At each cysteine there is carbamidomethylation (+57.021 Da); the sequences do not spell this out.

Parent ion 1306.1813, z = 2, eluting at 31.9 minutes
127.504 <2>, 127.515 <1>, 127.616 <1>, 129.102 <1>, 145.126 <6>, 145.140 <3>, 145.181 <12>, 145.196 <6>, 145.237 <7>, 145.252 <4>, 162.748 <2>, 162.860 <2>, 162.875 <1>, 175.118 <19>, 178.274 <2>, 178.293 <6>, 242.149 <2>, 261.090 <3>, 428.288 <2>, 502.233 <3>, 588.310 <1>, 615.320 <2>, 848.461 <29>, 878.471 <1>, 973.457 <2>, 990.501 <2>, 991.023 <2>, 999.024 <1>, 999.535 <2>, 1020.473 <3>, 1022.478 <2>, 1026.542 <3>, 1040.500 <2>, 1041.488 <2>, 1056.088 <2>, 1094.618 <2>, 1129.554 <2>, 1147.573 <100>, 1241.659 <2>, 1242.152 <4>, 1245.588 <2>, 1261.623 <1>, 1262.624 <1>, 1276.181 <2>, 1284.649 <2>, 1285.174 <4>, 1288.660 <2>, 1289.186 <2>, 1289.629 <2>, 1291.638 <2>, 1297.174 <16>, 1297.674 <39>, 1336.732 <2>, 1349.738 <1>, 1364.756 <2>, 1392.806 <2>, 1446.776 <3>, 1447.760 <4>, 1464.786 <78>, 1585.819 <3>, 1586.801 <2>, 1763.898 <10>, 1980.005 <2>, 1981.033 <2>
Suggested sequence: EMIQLPGTRPILDPSDFLGLQDR (prob. 90%)
Formula: C115H187N31O36S | Precursor mass error: +0.2 ppm | Share of listed intensity explained: 75% | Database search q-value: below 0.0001 | Protein's organism: Mus musculus | Precursor neutral mass: 2610.348 Da
Ion assignments:
y1 +R	175.118
y5	588.310
y7 +FL	848.461
y10 +PSD	1147.573
y14	1585.819
y18^2	999.024
y22^2	1241.659
b2 +EM	261.090
b4 +IQ	502.233
b5 +L	615.320
b9	1026.542
b13	1464.786
b16 +PSD	1763.898
y10-18	1129.554
y18-17	1980.005
b13-18	1446.776
b13-17	1447.760
precursor-18^2	1297.174
precursor-17^2	1297.674
int. IQ	242.149
y18^2+i	999.535
y22^2+i	1242.152

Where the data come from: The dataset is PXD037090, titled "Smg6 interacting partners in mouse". Species of origin: Mus musculus. Adult mouse testis lysate in nondenaturing buffer; IP with anti-SMG6, anti-SMG7 or rabbit IgG on Dynabeads Protein G; washed; nanoLC (C18, 30 min gradient) Orbitrap MS with HCD data-dependent acquisition. Conditions of this sample: material: chromatoid body from testis; genotype: Smg6 germ-cell conditional knockout (Ngn3-Cre); extract: DDX4 immunoprecipitation (chromatoid body isolation). Digested with trypsin. Instrument: LTQ Orbitrap Elite (fragmentation by HCD).